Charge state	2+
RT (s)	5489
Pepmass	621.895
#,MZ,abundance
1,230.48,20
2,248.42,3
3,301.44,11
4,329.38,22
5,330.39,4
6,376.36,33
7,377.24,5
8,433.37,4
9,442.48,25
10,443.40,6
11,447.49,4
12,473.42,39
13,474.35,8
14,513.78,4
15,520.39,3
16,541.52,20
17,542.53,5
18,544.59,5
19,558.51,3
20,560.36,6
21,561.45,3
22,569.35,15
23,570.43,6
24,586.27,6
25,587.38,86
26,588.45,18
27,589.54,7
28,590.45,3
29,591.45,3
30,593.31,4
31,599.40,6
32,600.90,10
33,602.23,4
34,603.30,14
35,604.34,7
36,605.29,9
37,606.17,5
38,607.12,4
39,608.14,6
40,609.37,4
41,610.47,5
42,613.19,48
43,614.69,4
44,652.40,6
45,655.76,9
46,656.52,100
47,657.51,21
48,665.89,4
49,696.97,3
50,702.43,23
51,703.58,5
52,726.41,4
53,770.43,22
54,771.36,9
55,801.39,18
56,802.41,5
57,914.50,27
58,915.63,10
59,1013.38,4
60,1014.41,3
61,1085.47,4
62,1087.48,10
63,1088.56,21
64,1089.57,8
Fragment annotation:
- 301.44: a1
- 329.38: b1
- 376.36: y1
- 377.24: y1+i
- 442.48: b2
- 443.40: b2+i
- 473.42: y2
- 474.35: y2+i
- 541.52: b3
- 542.53: b3+i
- 569.35: y3-H2O
- 587.38: y3
- 588.45: y3+i
- 613.19: precursor-H2O^2
- 656.52: b4
- 657.51: b4+i
- 702.43: y4
- 703.58: y4+i
- 770.43: b5
- 771.36: b5+i
- 801.39: y5
- 802.41: y5+i
- 914.50: y6
- 915.63: y6+i
Proposed peptide: [TMT6plex]-VLVDNPK[TMT6plex] (prob. 0.99)
PTMs: a TMT 6/10/11-plex tag on the N-terminus and a TMT 6/10/11-plex tag on K7; Calculated monoisotopic mass: 1241.7749 Da; Bond coverage: 6 of 6; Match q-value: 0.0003; Protein match: Integrin beta-4 (ITGB4, P16144); Organism: Homo sapiens

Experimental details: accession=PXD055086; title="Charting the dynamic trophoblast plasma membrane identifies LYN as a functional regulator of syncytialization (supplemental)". Organism of origin: Homo sapiens. Conditions of this sample: extract: streptavidin enrichment of proximity-biotinylated plasma membrane proteins. Proteins were proteolysed with trypsin. Run on Orbitrap Fusion Lumos, fragmented with CID. The fragment scans are low resolution (about ±0.5 m/z).